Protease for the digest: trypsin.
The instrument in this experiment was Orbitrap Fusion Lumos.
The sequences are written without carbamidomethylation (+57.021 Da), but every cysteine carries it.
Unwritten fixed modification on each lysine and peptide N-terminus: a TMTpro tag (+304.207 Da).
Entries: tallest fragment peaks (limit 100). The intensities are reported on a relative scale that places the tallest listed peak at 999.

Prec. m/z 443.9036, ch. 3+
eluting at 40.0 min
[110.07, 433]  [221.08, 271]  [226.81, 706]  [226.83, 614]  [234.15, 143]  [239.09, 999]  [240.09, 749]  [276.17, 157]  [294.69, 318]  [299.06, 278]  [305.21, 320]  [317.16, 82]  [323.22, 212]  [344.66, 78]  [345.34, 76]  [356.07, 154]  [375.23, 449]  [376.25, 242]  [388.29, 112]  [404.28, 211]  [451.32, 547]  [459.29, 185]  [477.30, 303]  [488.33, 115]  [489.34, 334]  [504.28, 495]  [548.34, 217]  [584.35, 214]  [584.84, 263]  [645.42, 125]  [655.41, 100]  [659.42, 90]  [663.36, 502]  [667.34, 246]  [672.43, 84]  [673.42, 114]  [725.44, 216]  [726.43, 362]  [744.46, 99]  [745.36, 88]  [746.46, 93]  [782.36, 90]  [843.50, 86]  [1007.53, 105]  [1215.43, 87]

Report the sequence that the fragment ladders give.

The precursor's neutral mass is 1328.689 Da, given m/z 443.9036 and charge 3+.

The y series goes from the C-terminus, and its starting value is water plus a proton (19.018):
y2 276.17: +257.15 = maybe R + T; order not shown
y3 375.23: +99.06 = V
y4 504.28: +129.05 = E
y5 667.34: +163.06 = Y
y6 782.36: +115.02 = D
Intact peptide (MH+) less the final y ion: 547.34 = maybe R + S, after taking off the terminal +304.21; order not shown

The b series goes from the N-terminus, and its starting value is a proton (1.007):
b1 376.25: +375.24 = A with the terminal +304.21
b2 477.30: +101.05 = T
b3 548.34: +71.04 = A
b4 663.36: +115.02 = D

Result: ATADYEV[257.15 Da], incomplete where a mass is shown.

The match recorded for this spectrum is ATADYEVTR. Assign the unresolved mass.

The gap of 257.15 is TR, calculated 257.149.
Whole peptide: calculated 1328.690 Da, measured 1328.689.

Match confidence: 99%
Peaks accounted for: 276.17 y2 | 305.21 whole tag | 375.23 y3 | 376.25 b1 | 459.29 b2-H2O | 477.30 b2 | 504.28 y4 | 548.34 b3 | 663.36 b4 | 667.34 y5 | 782.36 y6